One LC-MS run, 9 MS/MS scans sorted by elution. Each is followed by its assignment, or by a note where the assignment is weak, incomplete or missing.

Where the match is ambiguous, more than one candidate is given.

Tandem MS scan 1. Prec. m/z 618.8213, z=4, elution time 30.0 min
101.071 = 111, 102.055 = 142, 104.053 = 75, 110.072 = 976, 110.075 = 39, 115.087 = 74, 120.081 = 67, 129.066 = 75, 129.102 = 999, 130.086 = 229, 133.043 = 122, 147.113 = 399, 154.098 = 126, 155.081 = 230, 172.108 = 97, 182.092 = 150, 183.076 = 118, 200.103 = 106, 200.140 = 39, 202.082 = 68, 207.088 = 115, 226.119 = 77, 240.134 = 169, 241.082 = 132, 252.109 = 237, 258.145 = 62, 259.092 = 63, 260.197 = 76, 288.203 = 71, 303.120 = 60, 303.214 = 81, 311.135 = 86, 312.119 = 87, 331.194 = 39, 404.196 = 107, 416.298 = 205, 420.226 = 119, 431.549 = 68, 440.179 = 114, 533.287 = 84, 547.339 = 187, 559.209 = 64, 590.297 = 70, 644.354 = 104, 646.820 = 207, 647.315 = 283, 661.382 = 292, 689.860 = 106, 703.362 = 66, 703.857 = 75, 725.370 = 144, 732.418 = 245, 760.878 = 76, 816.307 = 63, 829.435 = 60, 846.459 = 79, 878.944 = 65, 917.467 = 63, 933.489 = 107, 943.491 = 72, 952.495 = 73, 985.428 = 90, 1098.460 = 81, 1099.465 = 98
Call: QAEEKPQRTQNINSNANMLRK with an M+2 precursor
Probability: 0.80
Close rivals: something else, probability 0.20
Fragment annotation:
- 101.071: a1
- 102.055: imm. E
- 104.053: imm. M
- 129.102: y1-H2O
- 130.086: y1-NH3
- 147.113: y1
- 172.108: a2
- 182.092: b2-H2O
- 183.076: b2-NH3
- 200.103: b2
- 200.140: y3-NH3++
- 202.082: NS internal
- 226.119: PQ internal
- 240.134: EK-H2O internal
- 241.082: EE-H2O internal
- 258.145: EK internal
- 259.092: EE internal
- 303.214: y2
- 311.135: b3-H2O
- 312.119: b3-NH3
- 331.194: y5++
- 416.298: y3
- 440.179: b4-H2O
- 547.339: y4
- 644.354: y5-NH3
- 646.820: b11-H2O++
- 647.315: b11-NH3++
- 661.382: y5
- 703.362: b12-H2O++
- 703.857: b12-NH3++
- 725.370: PQRTQN internal
- 732.418: y6
- 760.878: b13-NH3++
- 829.435: y7-NH3
- 846.459: y7
- 933.489: y8

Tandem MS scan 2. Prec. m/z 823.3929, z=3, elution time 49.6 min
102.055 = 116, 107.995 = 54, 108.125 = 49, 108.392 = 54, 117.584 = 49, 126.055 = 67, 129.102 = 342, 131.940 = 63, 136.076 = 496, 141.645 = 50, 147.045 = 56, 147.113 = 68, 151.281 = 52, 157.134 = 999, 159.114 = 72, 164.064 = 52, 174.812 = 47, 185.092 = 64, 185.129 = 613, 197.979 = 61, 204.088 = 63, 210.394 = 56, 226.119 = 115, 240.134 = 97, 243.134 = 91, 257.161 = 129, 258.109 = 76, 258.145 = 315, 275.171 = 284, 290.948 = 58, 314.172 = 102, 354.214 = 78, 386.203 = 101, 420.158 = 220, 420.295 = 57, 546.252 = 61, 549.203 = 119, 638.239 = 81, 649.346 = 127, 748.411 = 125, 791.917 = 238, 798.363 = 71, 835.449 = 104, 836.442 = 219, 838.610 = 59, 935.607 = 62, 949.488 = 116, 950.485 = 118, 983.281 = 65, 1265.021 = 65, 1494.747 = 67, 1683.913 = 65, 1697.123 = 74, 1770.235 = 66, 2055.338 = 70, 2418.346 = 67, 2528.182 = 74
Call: AIEPQKEEADENYNSVNTRMK with an M+2 precursor
Probability: 0.90
PTMs: none
Fragment annotation:
- 102.055: imm. E
- 129.102: y1-H2O
- 136.076: imm. Y
- 147.113: y1
- 157.134: a2
- 185.129: b2
- 314.172: b3
- 354.214: PQK internal
- 386.203: QKE internal
- 649.346: y5
- 748.411: y6
- 835.449: y7
- 949.488: y8
- 950.485: y8 isotope

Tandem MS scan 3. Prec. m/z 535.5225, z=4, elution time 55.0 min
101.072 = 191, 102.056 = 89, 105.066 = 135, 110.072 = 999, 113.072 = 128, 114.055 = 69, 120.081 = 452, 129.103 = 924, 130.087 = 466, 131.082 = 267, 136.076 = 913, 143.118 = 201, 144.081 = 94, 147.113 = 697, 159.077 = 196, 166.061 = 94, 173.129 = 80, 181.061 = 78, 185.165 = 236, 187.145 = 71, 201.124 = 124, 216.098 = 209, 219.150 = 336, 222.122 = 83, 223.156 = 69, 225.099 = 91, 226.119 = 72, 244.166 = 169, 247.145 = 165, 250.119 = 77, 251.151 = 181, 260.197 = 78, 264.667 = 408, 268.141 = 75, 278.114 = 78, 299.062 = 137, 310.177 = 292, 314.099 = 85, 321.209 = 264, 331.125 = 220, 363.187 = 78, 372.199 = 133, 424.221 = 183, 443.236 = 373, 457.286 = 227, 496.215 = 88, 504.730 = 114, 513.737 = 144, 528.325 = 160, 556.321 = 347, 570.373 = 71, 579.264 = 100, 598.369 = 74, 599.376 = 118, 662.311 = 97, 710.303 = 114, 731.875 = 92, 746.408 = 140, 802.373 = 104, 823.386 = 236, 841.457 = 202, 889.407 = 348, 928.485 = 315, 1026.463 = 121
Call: ASQRLISQDIHSNTYNYK with an M+1 precursor
Probability: 0.99
PTMs: none
Fragment annotation:
- 101.072: imm. Q
- 110.072: imm. H
- 129.103: y1-H2O
- 130.087: y1-NH3
- 131.082: a2
- 136.076: imm. Y
- 147.113: y1
- 159.077: b2
- 173.129: IS-CO internal
- 201.124: IS internal
- 216.098: SQ internal
- 222.122: b4++
- 223.156: IH-CO internal
- 225.099: HS internal
- 250.119: YN-CO internal
- 251.151: IH internal
- 278.114: YN internal
- 310.177: y2
- 331.125: SQD internal
- 372.199: SQR internal
- 424.221: y3
- 443.236: b4
- 504.730: y8-H2O++
- 513.737: y8++
- 528.325: a5
- 556.321: b5
- 802.373: y6
- 889.407: y7
- 1026.463: y8

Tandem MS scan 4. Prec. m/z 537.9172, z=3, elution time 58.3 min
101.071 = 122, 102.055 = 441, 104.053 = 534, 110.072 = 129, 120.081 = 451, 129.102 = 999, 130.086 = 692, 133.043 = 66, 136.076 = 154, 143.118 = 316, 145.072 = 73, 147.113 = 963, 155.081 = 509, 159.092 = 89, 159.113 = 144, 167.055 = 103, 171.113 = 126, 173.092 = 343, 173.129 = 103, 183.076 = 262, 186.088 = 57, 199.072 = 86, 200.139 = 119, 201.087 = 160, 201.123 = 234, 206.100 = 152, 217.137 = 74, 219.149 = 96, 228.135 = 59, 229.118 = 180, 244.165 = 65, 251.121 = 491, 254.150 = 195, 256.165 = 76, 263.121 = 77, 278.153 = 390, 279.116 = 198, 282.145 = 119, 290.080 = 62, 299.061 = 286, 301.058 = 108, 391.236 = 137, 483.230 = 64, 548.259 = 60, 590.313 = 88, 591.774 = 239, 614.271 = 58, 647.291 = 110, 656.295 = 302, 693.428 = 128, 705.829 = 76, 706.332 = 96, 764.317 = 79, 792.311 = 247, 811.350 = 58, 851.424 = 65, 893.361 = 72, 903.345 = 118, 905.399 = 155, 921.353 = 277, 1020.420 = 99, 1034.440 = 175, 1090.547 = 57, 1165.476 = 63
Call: EAVESQRMC(+57.02)ELMK with an M+1 precursor
Probability: 0.99
PTMs: carbamidomethylation on C9
Fragment annotation:
- 101.071: imm. Q
- 102.055: a1
- 104.053: imm. M
- 129.102: y1-H2O
- 130.086: y1-NH3
- 133.043: imm. C(cam)
- 147.113: y1
- 173.092: a2
- 183.076: b2-H2O
- 201.087: b2
- 278.153: y2
- 282.145: b3-H2O
- 391.236: y3
- 548.259: y8++
- 591.774: y9++
- 647.291: y10-H2O++
- 656.295: y10++
- 705.829: y11++
- 706.332: y11++ isotope
- 811.350: y6

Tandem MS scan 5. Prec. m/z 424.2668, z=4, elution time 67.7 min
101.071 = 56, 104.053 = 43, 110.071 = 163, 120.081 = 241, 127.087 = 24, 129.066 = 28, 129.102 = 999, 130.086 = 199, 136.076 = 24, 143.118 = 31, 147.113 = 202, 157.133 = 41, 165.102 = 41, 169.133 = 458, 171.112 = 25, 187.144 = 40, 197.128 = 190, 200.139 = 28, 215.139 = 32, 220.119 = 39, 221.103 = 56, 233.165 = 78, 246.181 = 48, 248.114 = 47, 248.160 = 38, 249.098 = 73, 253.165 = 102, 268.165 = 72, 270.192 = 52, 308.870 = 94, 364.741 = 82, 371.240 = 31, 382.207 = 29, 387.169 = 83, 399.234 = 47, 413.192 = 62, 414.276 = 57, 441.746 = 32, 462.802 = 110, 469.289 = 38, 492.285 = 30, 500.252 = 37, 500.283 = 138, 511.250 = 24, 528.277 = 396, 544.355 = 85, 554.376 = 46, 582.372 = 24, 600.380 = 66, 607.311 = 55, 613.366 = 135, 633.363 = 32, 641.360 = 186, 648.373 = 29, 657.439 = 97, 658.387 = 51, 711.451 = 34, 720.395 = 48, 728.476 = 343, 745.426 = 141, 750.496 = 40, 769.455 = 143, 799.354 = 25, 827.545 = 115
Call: LREELKPVALARGIK with an M+1 precursor
Probability: 0.99
PTMs: none
Fragment annotation:
- 127.087: b2-NH3++
- 129.102: y1-H2O
- 130.086: y1-NH3
- 147.113: y1
- 253.165: b2-NH3
- 268.165: PVA internal
- 270.192: b2
- 308.870: y9+++
- 364.741: y7++
- 371.240: a3
- 382.207: b3-NH3
- 399.234: b3
- 414.276: y8++
- 462.802: y9++
- 500.283: a4
- 511.250: b4-NH3
- 528.277: b4
- 544.355: y5
- 613.366: a5
- 641.360: b5
- 657.439: y6
- 711.451: y7-NH3
- 728.476: y7
- 769.455: b6
- 827.545: y8

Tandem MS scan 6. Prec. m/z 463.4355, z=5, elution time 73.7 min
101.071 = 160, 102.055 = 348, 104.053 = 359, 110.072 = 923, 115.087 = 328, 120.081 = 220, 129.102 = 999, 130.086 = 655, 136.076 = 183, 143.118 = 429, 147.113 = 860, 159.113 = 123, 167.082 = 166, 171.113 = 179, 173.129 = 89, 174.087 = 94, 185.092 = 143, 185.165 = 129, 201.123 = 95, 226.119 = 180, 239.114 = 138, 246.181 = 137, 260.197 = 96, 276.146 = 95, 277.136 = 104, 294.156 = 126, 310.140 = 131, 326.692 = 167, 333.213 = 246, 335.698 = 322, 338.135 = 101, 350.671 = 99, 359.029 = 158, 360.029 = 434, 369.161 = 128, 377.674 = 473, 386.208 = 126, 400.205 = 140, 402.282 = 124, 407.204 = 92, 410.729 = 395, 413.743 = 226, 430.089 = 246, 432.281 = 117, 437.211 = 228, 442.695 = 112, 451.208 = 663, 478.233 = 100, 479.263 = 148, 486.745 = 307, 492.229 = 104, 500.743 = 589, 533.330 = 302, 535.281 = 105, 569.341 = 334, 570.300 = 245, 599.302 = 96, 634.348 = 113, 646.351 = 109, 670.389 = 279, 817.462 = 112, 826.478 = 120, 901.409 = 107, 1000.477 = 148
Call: NSHC(+57.02)VRFVPQEMGVHTVSVK with an M+2 precursor
Probability: 0.99
PTMs: carbamidomethylation on C4
Fragment annotation:
- 101.071: imm. Q
- 102.055: imm. E
- 104.053: imm. M
- 110.072: imm. H
- 120.081: imm. F
- 129.102: y1-H2O
- 130.086: y1-NH3
- 147.113: y1
- 173.129: TV-CO internal
- 174.087: a2
- 201.123: TV internal
- 226.119: PQ internal
- 239.114: HT internal
- 246.181: y2
- 294.156: GVH internal
- 326.692: y6-H2O++
- 333.213: y3
- 335.698: y6++
- 369.161: b6-NH3++
- 377.674: b6++
- 413.743: y8++
- 432.281: y4
- 442.695: b7-NH3++
- 451.208: b7++
- 479.263: y9++
- 492.229: b8-NH3++
- 500.743: b8++
- 533.330: y5
- 599.302: y11-NH3++
- 670.389: y6
- 826.478: y8
- 901.409: b7
- 1000.477: b8

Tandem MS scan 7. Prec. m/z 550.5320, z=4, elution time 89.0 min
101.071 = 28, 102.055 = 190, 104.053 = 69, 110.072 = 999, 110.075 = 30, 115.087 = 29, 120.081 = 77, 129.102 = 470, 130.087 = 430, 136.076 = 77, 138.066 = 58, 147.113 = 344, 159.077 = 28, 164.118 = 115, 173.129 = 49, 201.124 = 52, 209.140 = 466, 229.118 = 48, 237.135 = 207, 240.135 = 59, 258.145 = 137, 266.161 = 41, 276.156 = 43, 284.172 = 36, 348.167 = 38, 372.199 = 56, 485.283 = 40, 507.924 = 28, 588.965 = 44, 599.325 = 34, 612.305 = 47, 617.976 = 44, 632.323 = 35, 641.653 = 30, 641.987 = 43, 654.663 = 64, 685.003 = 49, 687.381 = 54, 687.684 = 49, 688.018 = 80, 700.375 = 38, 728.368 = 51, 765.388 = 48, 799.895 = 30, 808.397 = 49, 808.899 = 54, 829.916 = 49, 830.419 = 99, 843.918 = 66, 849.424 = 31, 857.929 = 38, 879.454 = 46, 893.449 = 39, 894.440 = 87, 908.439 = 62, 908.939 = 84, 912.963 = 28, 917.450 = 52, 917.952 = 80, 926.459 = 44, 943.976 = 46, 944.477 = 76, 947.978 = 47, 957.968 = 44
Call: HVEAQRAEENIRSLMSAEK with an M+1 precursor
Probability: 0.75
Close rivals: something else, probability 0.25
Fragment annotation:
- 101.071: imm. Q
- 102.055: imm. E
- 104.053: imm. M
- 110.072: imm. H
- 129.102: y1-H2O
- 130.087: y1-NH3
- 147.113: y1
- 159.077: SA internal
- 173.129: SL-CO internal
- 201.124: SL internal
- 209.140: a2
- 229.118: VE internal
- 237.135: b2
- 258.145: y2-H2O
- 276.156: y2
- 348.167: b3-H2O
- 588.965: b15+++
- 617.976: b16+++
- 641.653: b17+++
- 641.987: b17+++ isotope
- 654.663: y17+++
- 687.684: y18+++
- 688.018: y18+++ isotope
- 765.388: y7
- 917.450: b16-H2O++
- 917.952: b16-NH3++
- 926.459: b16++

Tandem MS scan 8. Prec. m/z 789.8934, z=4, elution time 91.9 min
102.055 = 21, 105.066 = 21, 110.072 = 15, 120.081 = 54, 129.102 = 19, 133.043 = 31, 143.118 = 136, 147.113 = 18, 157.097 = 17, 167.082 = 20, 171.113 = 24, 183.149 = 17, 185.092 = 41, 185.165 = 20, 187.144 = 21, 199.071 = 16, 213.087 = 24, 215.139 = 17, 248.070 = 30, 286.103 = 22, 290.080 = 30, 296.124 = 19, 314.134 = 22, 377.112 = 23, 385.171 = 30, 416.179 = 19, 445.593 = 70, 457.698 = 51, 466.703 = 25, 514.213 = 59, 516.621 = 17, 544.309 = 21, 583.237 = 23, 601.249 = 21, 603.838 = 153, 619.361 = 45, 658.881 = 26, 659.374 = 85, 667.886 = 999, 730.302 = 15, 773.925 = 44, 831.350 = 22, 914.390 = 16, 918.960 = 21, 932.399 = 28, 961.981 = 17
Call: GIPSEAESFTTLSC(+57.02)EPDPPNAPRIANRTK with an M+1 precursor
Probability: 0.60
Close rivals: something else, probability 0.40
Fragment annotation:
- 102.055: imm. E
- 120.081: imm. F
- 129.102: y1-H2O
- 133.043: imm. C(cam)
- 143.118: a2
- 147.113: y1
- 157.097: PS-CO internal
- 167.082: PS-H2O internal
- 171.113: b2
- 185.092: PS internal
- 187.144: TL-CO internal
- 213.087: PD internal
- 215.139: TL internal
- 248.070: SC(+57.02) internal
- 290.080: C(+57.02)E internal
- 296.124: PSE-H2O internal
- 314.134: PSE internal
- 377.112: SC(+57.02)E internal
- 385.171: PSEA internal
- 445.593: y12+++
- 514.213: PSEAE internal
- 601.249: PSEAES internal
- 619.361: y11++
- 658.881: y12-H2O++
- 659.374: y12-NH3++
- 667.886: y12++
- 773.925: y14++
- 961.981: y17++

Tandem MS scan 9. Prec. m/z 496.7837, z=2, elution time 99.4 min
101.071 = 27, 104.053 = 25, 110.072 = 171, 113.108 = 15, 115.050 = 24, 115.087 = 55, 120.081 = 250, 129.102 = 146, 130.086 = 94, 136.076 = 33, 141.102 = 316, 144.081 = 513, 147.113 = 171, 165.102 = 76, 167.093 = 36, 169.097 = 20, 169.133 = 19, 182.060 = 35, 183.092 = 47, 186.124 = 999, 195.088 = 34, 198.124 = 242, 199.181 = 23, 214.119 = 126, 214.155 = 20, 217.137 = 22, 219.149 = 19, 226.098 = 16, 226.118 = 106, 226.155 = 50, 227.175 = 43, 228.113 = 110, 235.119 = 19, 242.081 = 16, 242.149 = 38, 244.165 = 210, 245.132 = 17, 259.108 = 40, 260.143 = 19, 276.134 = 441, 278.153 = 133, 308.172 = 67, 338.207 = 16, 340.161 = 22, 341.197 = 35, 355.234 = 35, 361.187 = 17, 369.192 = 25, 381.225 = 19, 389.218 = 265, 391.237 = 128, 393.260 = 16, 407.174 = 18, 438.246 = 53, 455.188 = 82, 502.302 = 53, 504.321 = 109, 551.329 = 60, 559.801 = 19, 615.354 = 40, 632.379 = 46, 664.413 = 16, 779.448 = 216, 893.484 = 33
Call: (+57.02)-GVFQILMK
Probability: 0.85
Close rivals: something else, probability 0.15
PTMs: carbamidomethylation on the N-terminus
Fragment annotation:
- 101.071: imm. Q
- 104.053: imm. M
- 115.050: b1
- 120.081: imm. F
- 129.102: y1-H2O
- 130.086: y1-NH3
- 147.113: y1
- 186.124: a2
- 214.119: b2
- 260.143: y2-H2O
- 278.153: y2
- 355.234: QIL internal
- 361.187: b3
- 389.218: FQI internal
- 391.237: y3
- 502.302: FQIL internal
- 504.321: y4
- 615.354: y5-NH3
- 632.379: y5
- 779.448: y6

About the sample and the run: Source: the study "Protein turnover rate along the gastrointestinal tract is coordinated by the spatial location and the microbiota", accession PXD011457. The sample under study is from Mus musculus. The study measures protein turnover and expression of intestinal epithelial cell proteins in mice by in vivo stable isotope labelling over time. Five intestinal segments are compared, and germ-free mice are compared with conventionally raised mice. Conditions of this sample: fraction: SAX fraction pH 11. Digestion enzyme: trypsin. MS/MS fragmentation: HCD.